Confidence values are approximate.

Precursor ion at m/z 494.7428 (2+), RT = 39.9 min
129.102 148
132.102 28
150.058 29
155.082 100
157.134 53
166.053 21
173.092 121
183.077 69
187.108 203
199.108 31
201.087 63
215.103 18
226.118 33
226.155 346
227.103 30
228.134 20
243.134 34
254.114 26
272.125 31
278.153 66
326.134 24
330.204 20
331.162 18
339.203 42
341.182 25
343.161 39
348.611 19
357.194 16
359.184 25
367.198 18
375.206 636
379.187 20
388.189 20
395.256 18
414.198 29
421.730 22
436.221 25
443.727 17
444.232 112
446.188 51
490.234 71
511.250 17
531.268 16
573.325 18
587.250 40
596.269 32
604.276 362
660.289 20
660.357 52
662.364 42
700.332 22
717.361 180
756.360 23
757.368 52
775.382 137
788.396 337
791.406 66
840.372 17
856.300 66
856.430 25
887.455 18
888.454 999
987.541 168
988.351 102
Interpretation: EAALNDPKM
Assignment confidence: 99%
Lower-ranked matches: nothing close
Modified residues: none; Calculated monoisotopic mass: 987.4695 Da; Intensity explained: 40%; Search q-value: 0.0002; Protein match: Cullin-1 (CUL1, Q13616); Protein positions: 357-365; Residues whose order the peaks leave open: E1-A2
What each peak is: y3 = 375.21, y5 = 604.28, y7 = 788.40, y6 = 717.36, a2 = 173.09, y4 = 490.23, b2-H2O = 183.08, y2 = 278.15, b2 = 201.09, y5-NH3 = 587.25, int LND = 343.16, b6-H2O = 596.27, b3 = 272.13, int ALND = 414.20, y1 = 150.06, b3-H2O = 254.11, y6(2+) = 359.18, int DPK = 341.18, y6-NH3 = 700.33, b4-H2O = 367.20, y3-H2O = 357.19
Another precursor seems to contribute: DVDSKDPTL (2+), giving y1 = 132.10, b2 = 215.10, y3 = 330.20, y5 = 573.33, b6 = 660.29, y6 = 660.36, y7 = 775.38

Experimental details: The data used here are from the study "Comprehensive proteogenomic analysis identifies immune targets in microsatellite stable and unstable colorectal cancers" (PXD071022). Source organism: Homo sapiens. Conditions of this sample: material: primary tumor tissue (rectum); clinical group: rectum adenocarcinoma; extract: HLA class I peptides (W6/32 immunoprecipitation). Was there a digestion step? No, the peptides were measured without protease treatment. Spectra from Orbitrap Ascend.